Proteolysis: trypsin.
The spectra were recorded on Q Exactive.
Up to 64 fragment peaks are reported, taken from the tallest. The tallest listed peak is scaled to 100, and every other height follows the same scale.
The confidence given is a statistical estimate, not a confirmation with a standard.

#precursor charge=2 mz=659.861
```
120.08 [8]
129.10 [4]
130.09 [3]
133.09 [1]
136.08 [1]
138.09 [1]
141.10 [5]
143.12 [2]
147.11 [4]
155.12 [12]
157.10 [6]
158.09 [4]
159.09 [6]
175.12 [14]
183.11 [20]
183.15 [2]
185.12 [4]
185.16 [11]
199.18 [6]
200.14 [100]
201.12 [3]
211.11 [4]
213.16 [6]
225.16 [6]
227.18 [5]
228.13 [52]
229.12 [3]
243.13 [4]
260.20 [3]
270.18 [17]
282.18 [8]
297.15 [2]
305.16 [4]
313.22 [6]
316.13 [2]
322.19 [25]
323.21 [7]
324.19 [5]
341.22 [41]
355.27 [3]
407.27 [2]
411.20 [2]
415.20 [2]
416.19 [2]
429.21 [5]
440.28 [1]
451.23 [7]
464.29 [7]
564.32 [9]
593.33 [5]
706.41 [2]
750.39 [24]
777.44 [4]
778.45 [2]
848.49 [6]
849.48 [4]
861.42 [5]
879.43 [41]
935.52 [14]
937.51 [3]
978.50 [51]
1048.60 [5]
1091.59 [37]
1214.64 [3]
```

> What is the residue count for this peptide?
The peptide is 10 residues long.

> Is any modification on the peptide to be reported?
No, none to report.

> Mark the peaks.
y1 175.12
y2 322.19
y3 451.23
y4 564.32
y5 750.39
y6 879.43
y7 978.50
y8 1091.59
b2 228.13
b3 341.22
b4 440.28
y1-NH3 158.09
y2-NH3 305.16
y6-H2O 861.42
b2-NH3 211.11
b3-NH3 324.19
a2 200.14
a3 313.22
int. LV-CO 185.16
int. LL-CO 199.18
int. VE-CO 201.12
int. LV 213.16
int. LL 227.18
int. VE 229.12
int. LE 243.13
int. EW 316.13
int. EWL-H2O 411.20
int. VEW 415.20
int. EWL 429.21
Imm-F 120.08
Imm-W 159.09

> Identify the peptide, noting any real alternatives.
NLLVEWLEFR, probability 99%

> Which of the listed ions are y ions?
y1, y2, y3, y4, y5, y6, y7 and y8.

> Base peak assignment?
For m/z 200.14, the assignment is a2: the first 2 residues (NL), charge 1+, minus CO.